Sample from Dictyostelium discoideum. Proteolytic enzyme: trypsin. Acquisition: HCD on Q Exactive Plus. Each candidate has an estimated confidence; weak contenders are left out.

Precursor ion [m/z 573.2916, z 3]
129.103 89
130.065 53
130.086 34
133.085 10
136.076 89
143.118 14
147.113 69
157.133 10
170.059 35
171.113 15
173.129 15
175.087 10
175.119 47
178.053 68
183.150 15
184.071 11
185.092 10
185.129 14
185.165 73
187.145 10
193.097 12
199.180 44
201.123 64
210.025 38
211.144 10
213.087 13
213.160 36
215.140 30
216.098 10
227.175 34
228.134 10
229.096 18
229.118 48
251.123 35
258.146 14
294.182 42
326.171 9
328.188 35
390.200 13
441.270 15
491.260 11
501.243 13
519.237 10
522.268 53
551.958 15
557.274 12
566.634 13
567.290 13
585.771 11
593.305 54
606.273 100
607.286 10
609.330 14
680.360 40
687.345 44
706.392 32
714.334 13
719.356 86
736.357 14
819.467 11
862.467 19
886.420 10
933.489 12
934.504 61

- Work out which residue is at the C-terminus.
  Lysine, written K.

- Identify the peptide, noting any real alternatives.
  1) NNLNTVETLLSENEK, almost certain, 99%

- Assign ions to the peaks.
  y5 = 606.273, y1-H2O = 129.103, y6 = 719.356, y1 = 147.113, y4-H2O^2 = 251.123, y1-NH3 = 130.086, b2 = 229.096, y2-H2O = 258.146, y3 = 390.200, parent-H2O^3 = 567.290, b5 = 557.274, y8 = 933.489, b8 = 886.420, y4 = 519.237
Probably co-isolated: VIDLLAPYSR/2 at m/z 573.83, with y1 = 175.119, b2 = 213.160, b3 = 328.188, b4 = 441.270, y4 = 522.268, y5 = 593.305, y6 = 706.392, y7 = 819.467, y8 = 934.504